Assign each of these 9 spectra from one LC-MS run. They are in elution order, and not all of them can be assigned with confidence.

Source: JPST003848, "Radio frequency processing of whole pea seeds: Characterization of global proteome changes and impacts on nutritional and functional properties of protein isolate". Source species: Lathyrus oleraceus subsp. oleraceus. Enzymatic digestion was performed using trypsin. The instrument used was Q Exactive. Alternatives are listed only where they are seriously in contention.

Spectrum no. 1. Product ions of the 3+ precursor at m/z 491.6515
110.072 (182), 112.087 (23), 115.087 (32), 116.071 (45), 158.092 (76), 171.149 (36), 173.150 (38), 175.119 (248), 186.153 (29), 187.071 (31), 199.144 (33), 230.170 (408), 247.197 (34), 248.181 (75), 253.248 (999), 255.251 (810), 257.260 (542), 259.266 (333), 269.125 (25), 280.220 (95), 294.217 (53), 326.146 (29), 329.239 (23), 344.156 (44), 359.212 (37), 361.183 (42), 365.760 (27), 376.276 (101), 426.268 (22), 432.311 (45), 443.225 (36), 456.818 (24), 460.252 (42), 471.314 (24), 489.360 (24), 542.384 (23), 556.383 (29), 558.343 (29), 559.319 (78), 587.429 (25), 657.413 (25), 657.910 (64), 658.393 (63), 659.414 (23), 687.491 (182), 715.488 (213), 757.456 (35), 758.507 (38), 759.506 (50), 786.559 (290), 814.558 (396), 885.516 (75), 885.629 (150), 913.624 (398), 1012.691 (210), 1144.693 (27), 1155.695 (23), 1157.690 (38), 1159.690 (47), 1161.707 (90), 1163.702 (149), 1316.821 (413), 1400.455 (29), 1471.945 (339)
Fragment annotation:
175.119 → y1 +R
361.183 → y3 +GE
460.252 → y4 +V
559.319 → y5 +V
658.393 → y6 +V
757.456 → y7 +V
885.516 → y8 +Q
587.429 → b1 +(+229.16)-K(+229.16)
294.217 → b1++
715.488 → b2 +Q
814.558 → b3 +V
913.624 → b4 +V
1012.691 → b5 +V
556.383 → b6++ +V
158.092 → y1-NH3
344.156 → y3-NH3
443.225 → y4-NH3
687.491 → a2
786.559 → a3
885.629 → a4
1471.945 → parent
426.268 → internal QVVV
112.087 → imm(R-NH3)
230.170 → cleaved tag
Proposed peptide: (+229.16)-K(+229.16)QVVVVGER with an M+1 precursor
Confidence: secure
Modifications: a TMT 6/10/11-plex tag on the N-terminus and a TMT 6/10/11-plex tag on K1 | Calculated mass: 1470.9288 Da | Bonds covered: 7 of 8 | Organism: Pisum sativum | Precursor neutral mass: 1471.933 Da (M+1 peak) | Residues whose order the peaks leave open: G7-E8

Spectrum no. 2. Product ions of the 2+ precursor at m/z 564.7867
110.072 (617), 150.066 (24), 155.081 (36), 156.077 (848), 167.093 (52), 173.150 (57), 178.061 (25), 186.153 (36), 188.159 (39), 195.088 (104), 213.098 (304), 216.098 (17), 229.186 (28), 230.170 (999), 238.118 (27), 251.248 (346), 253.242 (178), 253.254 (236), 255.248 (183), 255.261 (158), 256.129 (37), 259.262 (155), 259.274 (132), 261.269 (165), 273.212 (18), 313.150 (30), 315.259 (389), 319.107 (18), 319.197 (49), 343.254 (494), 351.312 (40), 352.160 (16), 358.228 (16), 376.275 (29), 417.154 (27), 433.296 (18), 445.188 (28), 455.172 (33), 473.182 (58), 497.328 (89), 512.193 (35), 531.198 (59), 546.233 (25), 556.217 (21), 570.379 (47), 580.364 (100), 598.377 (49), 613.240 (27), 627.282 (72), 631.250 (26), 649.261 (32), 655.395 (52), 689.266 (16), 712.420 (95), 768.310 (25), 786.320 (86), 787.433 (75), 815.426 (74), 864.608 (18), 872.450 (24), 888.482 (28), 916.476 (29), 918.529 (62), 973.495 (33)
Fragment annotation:
156.077 → y1 +H
213.098 → y2 +G
417.154 → y4 +CT
531.198 → y6 +GG
689.266 → y8 +GT
786.320 → y9 +P
343.254 → b1 +[+229.1629]-L
497.328 → b3 +PG
598.377 → b4 +T
655.395 → b5 +G
712.420 → b6 +G
815.426 → b7 +C
916.476 → b8 +T
973.495 → b9 +G
195.088 → y2-H2O
768.310 → y9-H2O
580.364 → b4-H2O
315.259 → a1
570.379 → a4
787.433 → a7
888.482 → a8
155.081 → internal PG
216.098 → internal GTG
238.118 → internal PGT-H2O
256.129 → internal PGT
313.150 → internal PGTG
319.107 → internal TGGC
473.182 → internal PGTGGC
110.072 → imm(H)
230.170 → cleaved tag
Proposed peptide: [+229.1629]-LPGTGGCTGH
Confidence: probable
Precursor neutral mass: 1127.559 Da

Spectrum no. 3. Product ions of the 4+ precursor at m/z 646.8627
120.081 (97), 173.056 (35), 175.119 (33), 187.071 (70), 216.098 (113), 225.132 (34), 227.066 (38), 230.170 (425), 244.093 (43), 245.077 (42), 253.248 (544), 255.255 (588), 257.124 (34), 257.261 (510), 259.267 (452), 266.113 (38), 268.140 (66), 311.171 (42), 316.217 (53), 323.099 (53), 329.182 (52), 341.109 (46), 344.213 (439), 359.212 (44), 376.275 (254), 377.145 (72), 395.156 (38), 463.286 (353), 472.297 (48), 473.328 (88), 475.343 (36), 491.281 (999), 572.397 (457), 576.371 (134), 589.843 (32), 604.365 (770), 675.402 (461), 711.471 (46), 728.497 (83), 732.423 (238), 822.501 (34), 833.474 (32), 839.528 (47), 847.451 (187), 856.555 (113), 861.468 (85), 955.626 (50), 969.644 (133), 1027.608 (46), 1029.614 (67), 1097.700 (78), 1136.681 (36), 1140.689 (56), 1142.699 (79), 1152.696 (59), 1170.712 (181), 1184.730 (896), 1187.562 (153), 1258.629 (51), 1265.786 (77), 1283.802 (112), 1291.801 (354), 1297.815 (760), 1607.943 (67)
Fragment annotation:
376.275 → y1 +K(+229.16)
475.343 → y2 +V
572.397 → y3 +P
728.497 → y4 +R
839.528 → y5 +E(-18.01)
344.213 → b1 +(+229.16)-N
491.281 → b2 +F
604.365 → b3 +L
675.402 → b4 +A
732.423 → b5 +G
861.468 → b6 +E
711.471 → y4-NH3
822.501 → y5-NH3
316.217 → a1
463.286 → a2
576.371 → a3
833.474 → a6
311.171 → internal ISQ-H2O
329.182 → internal ISQ
120.081 → imm(F)
230.170 → cleaved tag
Proposed peptide: (+229.16)-NFLAGEEDNVISQVE(-18.01)RPVK(+229.16)
Confidence: favoured
Precursor neutral mass: 2583.422 Da

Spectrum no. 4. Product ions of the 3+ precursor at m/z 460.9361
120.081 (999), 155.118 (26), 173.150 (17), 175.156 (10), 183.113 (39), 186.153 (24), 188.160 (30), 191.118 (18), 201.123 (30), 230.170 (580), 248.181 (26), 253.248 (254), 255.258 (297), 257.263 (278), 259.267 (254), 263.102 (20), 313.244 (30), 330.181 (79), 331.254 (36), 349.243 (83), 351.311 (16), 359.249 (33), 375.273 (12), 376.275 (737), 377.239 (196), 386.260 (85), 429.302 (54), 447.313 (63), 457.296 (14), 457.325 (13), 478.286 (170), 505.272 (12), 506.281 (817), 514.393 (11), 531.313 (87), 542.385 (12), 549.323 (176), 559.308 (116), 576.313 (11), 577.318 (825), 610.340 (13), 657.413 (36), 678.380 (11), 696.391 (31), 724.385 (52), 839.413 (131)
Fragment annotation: no assignments
Proposed peptide: unknown
Precursor neutral mass: 1379.786 Da

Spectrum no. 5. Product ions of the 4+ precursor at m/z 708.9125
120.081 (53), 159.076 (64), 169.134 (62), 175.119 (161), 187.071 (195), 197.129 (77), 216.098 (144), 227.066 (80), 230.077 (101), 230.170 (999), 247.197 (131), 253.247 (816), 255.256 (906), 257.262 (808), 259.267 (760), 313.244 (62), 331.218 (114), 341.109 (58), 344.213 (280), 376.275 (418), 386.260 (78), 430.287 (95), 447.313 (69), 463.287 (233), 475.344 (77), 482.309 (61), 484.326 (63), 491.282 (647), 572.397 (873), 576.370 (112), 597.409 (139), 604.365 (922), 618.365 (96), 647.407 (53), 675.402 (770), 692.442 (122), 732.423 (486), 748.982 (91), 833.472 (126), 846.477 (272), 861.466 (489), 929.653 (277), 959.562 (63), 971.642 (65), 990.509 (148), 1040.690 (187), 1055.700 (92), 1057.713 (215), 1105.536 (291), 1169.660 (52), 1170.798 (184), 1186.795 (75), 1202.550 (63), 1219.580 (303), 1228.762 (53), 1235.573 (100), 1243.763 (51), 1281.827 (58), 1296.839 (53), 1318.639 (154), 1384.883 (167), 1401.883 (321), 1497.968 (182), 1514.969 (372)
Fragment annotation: no assignments
Proposed peptide: unknown
Precursor neutral mass: 2831.621 Da

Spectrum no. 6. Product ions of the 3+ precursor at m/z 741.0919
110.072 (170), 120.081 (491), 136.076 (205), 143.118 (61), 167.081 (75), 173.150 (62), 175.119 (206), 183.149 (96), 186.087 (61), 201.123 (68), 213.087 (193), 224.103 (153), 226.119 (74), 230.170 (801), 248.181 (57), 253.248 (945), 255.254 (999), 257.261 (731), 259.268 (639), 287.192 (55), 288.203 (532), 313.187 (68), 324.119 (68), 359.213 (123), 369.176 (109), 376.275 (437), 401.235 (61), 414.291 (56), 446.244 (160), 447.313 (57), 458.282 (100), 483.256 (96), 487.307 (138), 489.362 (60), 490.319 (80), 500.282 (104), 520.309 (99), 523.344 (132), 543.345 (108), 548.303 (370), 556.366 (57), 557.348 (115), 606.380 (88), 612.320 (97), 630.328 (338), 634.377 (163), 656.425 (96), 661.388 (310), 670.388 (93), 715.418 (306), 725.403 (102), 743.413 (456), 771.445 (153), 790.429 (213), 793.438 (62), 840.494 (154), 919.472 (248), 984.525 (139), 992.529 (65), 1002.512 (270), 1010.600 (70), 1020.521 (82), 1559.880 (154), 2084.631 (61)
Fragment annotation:
175.119 → y1 +R
288.203 → y2 +L
500.282 → y4 +PD
670.388 → y6 +GL
840.494 → y8 +GL
1010.600 → y10 +GL
359.213 → b1 +(+229.16)-E
446.244 → b2 +S
630.328 → b4 +PS
743.413 → b5 +L
984.525 → b8 +PSG
483.256 → y4-NH3
612.320 → b4-H2O
725.403 → b5-H2O
715.418 → a5
230.170 → cleaved tag
Proposed peptide: (+229.16)-ESPSLPSGVQGLGLGLPDLR
Confidence: probable
Modifications: a TMT 6/10/11-plex tag on the N-terminus | Calculated mass: 2220.2317 Da | Bonds covered: 11 of 19 | Organism: Pisum sativum | Precursor neutral mass: 2220.254 Da | Residues whose order the peaks leave open: P3-S4, P6-G8, V9-Q10, G11-L12, G13-L14, G15-L16, P17-D18

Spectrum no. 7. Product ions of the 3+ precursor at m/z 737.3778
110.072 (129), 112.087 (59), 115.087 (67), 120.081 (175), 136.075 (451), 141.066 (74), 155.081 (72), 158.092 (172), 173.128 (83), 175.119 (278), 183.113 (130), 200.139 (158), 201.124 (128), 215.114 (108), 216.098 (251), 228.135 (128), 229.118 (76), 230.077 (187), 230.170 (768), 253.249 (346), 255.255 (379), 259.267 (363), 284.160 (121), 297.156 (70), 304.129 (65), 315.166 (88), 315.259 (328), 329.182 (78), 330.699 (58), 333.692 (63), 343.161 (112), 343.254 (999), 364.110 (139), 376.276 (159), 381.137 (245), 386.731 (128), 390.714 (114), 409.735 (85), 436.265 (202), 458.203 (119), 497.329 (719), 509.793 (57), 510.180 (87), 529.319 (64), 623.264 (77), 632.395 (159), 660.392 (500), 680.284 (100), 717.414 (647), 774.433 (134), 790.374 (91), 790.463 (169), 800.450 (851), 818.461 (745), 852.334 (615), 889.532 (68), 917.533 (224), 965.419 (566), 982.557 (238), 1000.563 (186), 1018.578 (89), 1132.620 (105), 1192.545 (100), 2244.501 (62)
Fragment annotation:
175.119 → y1 +R
381.137 → y3 +C[+45.9877]G
510.180 → y4 +E
623.264 → y5 +L
680.284 → y6 +G
852.334 → y8 +N[+0.9840]G
965.419 → y9 +I
1192.545 → y11 +NI
343.254 → b1 +[+229.1629]-L
497.329 → b3 +PG
660.392 → b4 +Y
717.414 → b5 +G
818.461 → b6 +T
917.533 → b7 +V
1018.578 → b8 +T
1132.620 → b9 +N
158.092 → y1-NH3
215.114 → y2-NH3
364.110 → y3-NH3
800.450 → b6-H2O
1000.563 → b8-H2O
315.259 → a1
632.395 → a4
790.463 → a6
889.532 → a7
155.081 → internal PG
173.128 → internal TV-CO
183.113 → internal TV-H2O
200.139 → internal NI-CO
201.124 → internal TV
216.098 → internal TN
228.135 → internal NI
229.118 → internal IN[+0.9840]
230.077 → internal N[+0.9840]GG
297.156 → internal VTN-H2O
315.166 → internal VTN
329.182 → internal TNI
343.161 → internal IN[+0.9840]GG
112.087 → imm(R-NH3)
136.075 → imm(Y)
230.170 → cleaved tag
Proposed peptide: [+229.1629]-LPGYGTVTNIIN[+0.9840]GGLEC[+45.9877]GR
Confidence: probable
Precursor neutral mass: 2209.112 Da

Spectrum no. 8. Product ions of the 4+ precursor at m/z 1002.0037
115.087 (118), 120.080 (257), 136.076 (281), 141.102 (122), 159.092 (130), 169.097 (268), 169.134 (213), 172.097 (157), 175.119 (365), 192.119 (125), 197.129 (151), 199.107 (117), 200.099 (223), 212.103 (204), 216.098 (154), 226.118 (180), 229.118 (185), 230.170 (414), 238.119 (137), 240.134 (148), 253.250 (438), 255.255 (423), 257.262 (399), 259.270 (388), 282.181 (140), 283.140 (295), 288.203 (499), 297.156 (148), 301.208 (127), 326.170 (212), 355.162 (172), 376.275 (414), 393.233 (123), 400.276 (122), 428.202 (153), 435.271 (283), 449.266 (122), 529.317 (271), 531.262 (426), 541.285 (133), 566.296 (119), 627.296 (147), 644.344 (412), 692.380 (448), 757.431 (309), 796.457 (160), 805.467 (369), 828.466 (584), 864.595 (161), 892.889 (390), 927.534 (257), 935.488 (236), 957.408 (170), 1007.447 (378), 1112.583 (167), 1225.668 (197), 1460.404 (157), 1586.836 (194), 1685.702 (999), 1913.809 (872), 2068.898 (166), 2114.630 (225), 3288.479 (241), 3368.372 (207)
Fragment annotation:
376.275 → y1 +K[+229.1629]
796.457 → y4 +SWF
301.208 → b1 +[+229.1629]-A
627.296 → b7++
1685.702 → b11
892.889 → b12++ +V
1913.809 → b13 +E
957.408 → b13++
120.080 → imm(F)
159.092 → imm(W)
230.170 → cleaved tag
Proposed peptide: [+229.1629]-AC[+45.9877]K[+229.1629]ESDDSDDDVEVILGGIASLNDELSWFK[+229.1629] with an M+1 precursor
Confidence: uncertain
Precursor neutral mass: 4003.986 Da (M+1 peak)

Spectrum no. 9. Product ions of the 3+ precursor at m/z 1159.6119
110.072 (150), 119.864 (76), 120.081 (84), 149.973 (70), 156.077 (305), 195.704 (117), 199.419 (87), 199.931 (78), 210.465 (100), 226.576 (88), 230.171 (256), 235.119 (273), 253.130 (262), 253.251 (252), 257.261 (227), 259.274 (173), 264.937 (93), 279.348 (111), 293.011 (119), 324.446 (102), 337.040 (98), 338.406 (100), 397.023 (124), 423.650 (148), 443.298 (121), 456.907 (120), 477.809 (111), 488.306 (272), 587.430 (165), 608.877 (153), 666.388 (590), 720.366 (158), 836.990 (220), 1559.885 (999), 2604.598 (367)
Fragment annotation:
156.077 → y1 +H
253.130 → y2 +P
587.430 → b1 +[+229.1629]-K[+229.1629]
488.306 → b4++ +YPQ
608.877 → b6++ +LQ
666.388 → b7++ +D
1559.885 → b9 +LD
836.990 → b10++ +L
235.119 → y2-H2O
110.072 → imm(H)
120.081 → imm(F)
230.171 → cleaved tag
Proposed peptide: [+229.1629]-K[+229.1629]YPQLQDLDLFVSC[+45.9877]VEINEGALMLPH
Confidence: probable
Precursor neutral mass: 3475.814 Da